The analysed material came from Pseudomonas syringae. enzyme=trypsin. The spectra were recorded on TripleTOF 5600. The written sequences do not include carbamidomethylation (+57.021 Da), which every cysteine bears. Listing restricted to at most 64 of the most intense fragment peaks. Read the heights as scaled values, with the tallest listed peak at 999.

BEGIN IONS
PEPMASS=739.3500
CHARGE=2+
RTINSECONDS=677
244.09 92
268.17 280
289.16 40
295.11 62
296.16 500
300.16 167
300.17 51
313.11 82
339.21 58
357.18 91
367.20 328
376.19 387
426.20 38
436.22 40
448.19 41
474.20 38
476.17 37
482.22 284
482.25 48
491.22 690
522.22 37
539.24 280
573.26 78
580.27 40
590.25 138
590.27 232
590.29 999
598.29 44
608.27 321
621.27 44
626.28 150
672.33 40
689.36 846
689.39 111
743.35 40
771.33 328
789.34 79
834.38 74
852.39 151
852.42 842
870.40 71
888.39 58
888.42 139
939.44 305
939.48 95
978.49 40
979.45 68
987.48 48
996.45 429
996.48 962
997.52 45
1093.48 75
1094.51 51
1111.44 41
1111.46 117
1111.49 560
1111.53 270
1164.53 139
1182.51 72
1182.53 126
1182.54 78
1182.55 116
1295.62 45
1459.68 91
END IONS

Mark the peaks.
* 244.09 = int. ADG
* 268.17 = a3
* 289.16 = y2
* 296.16 = b3
* 300.16 = int. IAD
* 357.18 = int. IADG
* 367.20 = b4
* 376.19 = y3
* 482.22 = b5
* 491.22 = y4
* 522.22 = b6-NH3
* 539.24 = b6
* 573.26 = y5-NH3
* 590.29 = y5
* 608.27 = b7-H2O
* 626.28 = b7
* 672.33 = y6-NH3
* 689.36 = y6
* 771.33 = b8-H2O
* 789.34 = b8
* 852.42 = y7
* 870.40 = b9-H2O
* 939.44 = y8
* 979.45 = y9-NH3
* 987.48 = b10
* 996.48 = y9
* 1093.48 = y10-H2O
* 1111.49 = y10
* 1164.53 = y11-H2O
* 1182.54 = y11
* 1295.62 = y12

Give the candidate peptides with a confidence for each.
[Gln->pyro-Glu]-QAIADGSYVVDSNR - very strong, 99%

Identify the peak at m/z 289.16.
That's y2 at m/z 289.16, in other words the last 2 residues (NR), charge 1+.

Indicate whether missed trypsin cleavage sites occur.
Missed cleavages: none.